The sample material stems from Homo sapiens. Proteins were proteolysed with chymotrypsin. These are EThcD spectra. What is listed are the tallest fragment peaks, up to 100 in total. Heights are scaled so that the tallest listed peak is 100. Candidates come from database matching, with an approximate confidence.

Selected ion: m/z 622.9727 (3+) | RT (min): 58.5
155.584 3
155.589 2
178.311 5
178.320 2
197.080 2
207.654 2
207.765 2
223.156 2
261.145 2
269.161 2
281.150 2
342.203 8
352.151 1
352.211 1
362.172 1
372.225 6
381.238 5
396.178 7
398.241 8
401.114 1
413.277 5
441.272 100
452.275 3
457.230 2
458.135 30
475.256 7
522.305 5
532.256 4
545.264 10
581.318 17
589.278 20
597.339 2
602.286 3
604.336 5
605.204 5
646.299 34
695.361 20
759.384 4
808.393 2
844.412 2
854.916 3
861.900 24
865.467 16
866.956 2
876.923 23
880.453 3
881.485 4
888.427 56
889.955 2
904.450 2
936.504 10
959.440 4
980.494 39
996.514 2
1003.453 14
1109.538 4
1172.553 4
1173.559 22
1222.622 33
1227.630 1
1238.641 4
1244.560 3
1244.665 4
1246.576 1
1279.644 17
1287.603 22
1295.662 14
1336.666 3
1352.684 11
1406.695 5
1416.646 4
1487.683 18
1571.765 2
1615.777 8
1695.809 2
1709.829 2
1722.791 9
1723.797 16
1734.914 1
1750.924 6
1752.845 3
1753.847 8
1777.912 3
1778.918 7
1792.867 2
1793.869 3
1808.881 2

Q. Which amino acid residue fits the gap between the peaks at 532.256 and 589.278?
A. Gap of 57.022 observed, consistent with residue mass 57.021 for glycine (G).

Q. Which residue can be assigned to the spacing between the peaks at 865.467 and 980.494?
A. The difference is 115.027, which corresponds to aspartate (D), residue mass 115.027.

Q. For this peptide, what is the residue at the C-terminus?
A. L/I, that is, leucine or isoleucine.

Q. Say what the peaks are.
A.
- y2, 269.16
- y5, 597.34
- y8, 881.49
- y9, 996.51
- y11, 1238.64
- y12, 1295.66
- y13, 1352.68
- z3, 381.24
- z4, 452.28
- z5, 581.32
- z6, 695.36
- z8, 865.47
- z9, 980.49
- z10, 1109.54
- z11, 1222.62
- z12, 1279.64
- z13, 1336.67
- z16, 1722.79
- z16(2+), 861.90
- c3, 372.23
- c4, 532.26
- c5, 589.28
- c6, 646.30
- c7, 759.38
- c8, 888.43
- c9, 1003.45
- c11, 1173.56
- c12, 1287.60
- c13, 1416.65
- c14, 1487.68
- c15, 1615.78
- c15(2+), 808.39
- c16, 1752.85
- c16(2+), 876.92
- z16+1, 1723.80
- c11-1, 1172.55

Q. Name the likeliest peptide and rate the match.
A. KEPC(+57.02)GGLEDAVNEAKHL (confident, 99%)

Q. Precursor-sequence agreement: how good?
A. We calculate m/z 622.9720, so the error is +1.1 ppm.

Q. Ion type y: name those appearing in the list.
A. y2, y5, y8, y9, y11, y12 and y13.